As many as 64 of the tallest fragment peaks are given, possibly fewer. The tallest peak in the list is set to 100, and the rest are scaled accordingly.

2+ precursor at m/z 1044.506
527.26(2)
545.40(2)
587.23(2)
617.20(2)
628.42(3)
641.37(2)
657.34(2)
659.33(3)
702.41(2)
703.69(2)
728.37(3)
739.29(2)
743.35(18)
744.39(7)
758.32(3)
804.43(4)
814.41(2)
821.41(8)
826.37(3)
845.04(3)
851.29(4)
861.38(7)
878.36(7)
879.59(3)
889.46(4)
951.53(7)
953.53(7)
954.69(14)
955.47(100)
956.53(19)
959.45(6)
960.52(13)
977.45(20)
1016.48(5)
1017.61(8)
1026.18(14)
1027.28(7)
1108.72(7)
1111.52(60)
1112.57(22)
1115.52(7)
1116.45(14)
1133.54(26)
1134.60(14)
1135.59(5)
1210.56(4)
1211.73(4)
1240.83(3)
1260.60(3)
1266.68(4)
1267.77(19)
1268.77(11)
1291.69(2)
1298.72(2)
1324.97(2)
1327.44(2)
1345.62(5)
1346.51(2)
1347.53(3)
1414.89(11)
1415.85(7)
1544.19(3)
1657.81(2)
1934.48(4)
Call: VMAENEFGVGVPTETSDAVK(+8.01) (high)
Modified residues: a heavy SILAC label on K20
Formula: C83[13C]6H142N20[15N]2O33S
Monoisotopic mass: 2086.9972 Da
Cleavages seen: 7 of 19
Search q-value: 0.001
Protein match: Titin (Ttn, A2ASS6)
Residues: 25978-25997
Protein's organism: Mus musculus
Neutral mass: 2086.997 Da
Fragment annotation: y6 628.42 | b6-NH3 657.34 | b7-NH3 804.43 | b7 821.41 | b8-NH3 861.38 | b8 878.36 | y9 955.47 | y9 isotope 956.53 | b9-H2O 959.45 | b9-NH3 960.52 | b9 977.45 | b10-H2O 1016.48 | y11 1111.52 | y11 isotope 1112.57 | b11-H2O 1115.52 | b11-NH3 1116.45 | b11 1133.54 | b11 isotope 1134.60 | y12 1210.56 | y13 1267.77 | y13 isotope 1268.77 | y14 1414.89 | y14 isotope 1415.85 | y16 1657.81

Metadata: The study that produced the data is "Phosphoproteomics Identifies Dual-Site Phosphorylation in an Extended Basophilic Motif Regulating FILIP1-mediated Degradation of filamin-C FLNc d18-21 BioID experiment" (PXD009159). The analysed material came from Mus musculus. Triple SILAC C2 myotubes with electrical pulse stimulation for 4 h, 50 µM biotin for 24 h, lysates mixed 1:1:1, streptavidin bead capture, on-bead trypsin digestion, nano-RPLC C18 on LTQ Orbitrap Elite with CID. Conditions of this sample: strain: C2; material: myotubes; treatment: electrical pulse stimulation 4 h; time: differentiation day 4; extract: streptavidin pull-down of biotinylated proteins; mixed conditions: BirA* control, BirA*-FLNc d18-21 with biotin, BirA*-FLNc d18-21 without biotin. The proteins underwent trypsin digestion. The spectra were recorded on LTQ Orbitrap Elite. Fragments were measured at unit resolution, so match them within 0.5 m/z.